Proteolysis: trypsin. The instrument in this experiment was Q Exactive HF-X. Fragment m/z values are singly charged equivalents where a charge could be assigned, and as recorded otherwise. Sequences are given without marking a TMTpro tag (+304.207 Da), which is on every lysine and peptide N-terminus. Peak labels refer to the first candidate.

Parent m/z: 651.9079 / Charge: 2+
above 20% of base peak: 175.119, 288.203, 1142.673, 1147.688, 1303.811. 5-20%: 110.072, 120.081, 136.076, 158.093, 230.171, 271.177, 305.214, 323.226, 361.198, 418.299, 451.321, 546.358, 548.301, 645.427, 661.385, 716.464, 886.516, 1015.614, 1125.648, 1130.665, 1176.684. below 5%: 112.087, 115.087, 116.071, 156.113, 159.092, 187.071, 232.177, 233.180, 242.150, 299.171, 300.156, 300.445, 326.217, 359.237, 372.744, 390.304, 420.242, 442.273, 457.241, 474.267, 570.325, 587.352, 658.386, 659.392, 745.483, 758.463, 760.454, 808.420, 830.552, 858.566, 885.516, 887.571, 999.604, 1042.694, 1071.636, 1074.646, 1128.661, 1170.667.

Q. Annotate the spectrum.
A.
- y1, 175.119
- y2, 288.203
- y4, 474.267
- y5, 587.352
- y6, 658.386
- y8, 885.516
- b1, 418.299
- b2, 546.358
- b3, 645.427
- b4, 716.464
- b7, 1015.614
- y1-NH3, 158.093
- y2-NH3, 271.177
- y4-NH3, 457.241
- y5-NH3, 570.325
- a1, 390.304
- ALG internal, 242.150
- QVA internal, 299.171
- LGE internal, 300.156
- immonium R-NH3, 112.087
- tag ion, 305.214

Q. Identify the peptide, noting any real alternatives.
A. LQVALGELR
Confidence: 99%

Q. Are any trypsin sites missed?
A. No missed cleavages.

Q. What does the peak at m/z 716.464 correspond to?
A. The peak at m/z 716.464 is assigned to b4, which represents the first 4 residues (LQVA), charge 1+.